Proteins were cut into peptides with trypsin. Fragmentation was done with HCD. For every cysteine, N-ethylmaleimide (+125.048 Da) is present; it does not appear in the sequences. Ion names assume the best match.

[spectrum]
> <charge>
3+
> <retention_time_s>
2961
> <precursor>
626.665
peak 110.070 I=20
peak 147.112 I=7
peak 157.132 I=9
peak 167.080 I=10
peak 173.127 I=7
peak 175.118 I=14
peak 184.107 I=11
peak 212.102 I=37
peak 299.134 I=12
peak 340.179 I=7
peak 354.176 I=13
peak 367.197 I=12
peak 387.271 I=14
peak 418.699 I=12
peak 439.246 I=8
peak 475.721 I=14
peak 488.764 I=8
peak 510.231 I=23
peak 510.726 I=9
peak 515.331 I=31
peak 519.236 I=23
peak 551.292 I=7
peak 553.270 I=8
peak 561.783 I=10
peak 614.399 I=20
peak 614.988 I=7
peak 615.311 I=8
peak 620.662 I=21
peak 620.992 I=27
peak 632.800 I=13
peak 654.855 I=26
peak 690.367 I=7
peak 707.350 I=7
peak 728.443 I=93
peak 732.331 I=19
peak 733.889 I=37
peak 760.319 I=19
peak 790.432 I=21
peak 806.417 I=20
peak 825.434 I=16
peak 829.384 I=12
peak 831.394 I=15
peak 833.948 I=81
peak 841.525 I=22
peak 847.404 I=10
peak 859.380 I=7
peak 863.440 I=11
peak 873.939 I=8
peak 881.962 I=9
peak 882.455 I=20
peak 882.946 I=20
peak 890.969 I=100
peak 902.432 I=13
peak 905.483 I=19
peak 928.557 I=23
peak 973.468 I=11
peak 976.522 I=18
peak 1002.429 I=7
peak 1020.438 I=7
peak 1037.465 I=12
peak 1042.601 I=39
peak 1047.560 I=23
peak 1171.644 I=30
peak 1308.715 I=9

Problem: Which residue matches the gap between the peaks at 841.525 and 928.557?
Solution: The distance between the peaks is 87.032, which fits the residue mass of serine (S), 87.032.

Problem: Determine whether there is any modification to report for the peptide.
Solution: Modifications to report: none.

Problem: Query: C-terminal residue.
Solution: Arginine, i.e. R.

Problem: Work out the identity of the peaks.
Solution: [(890.97, "y16²⁺"), (728.44, "y6"), (833.95, "y15²⁺"), (1042.60, "y9"), (212.10, "b2"), (733.89, "y13²⁺"), (515.33, "y4"), (1171.64, "y10"), (620.99, "prec-NH3³⁺"), (654.86, "y11²⁺"), (510.23, "b10-H2O²⁺"), (519.24, "b10²⁺"), (928.56, "y8"), (841.53, "y7"), (620.66, "prec-H2O³⁺"), (790.43, "y14²⁺"), (882.46, "y16-NH3²⁺"), (614.40, "y5"), (110.07, "imm H"), (825.43, "y15-NH3²⁺"), (475.72, "b9²⁺"), (387.27, "y3"), (175.12, "y1"), (354.18, "b7²⁺"), (632.80, "b12²⁺"), (418.70, "b8²⁺"), (299.13, "b3"), (1037.47, "b10"), (184.11, "a2"), (881.96, "y16-H2O²⁺"), (510.73, "b10-NH3²⁺"), (690.37, "y12²⁺"), (707.35, "b7"), (1020.44, "b10-NH3")]

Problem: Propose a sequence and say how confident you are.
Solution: PNSLSAHENSINVQLVR [confident, 99%]

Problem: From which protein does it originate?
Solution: BY PROTMAP: gi|472586165|gb|EMS23693.1| transcription factor (Snd1/p100) [Rhodosporidium toruloides NP11] gi|647397749|emb|CDR40985.1| RHTO0S05e10352g1_1 [Rhodosporidium toruloides] (FGENESH: predicted gene_12.290, A0A0K3CKV6, Rhodotorula toruloides), residues 873 to 889.

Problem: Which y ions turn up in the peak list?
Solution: y1, y3, y4, y5, y6, y7, y8, y9, y10, y11, y12, y13, y14, y15 and y16.

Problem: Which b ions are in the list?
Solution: b2, b3, b7, b8, b9, b10 and b12.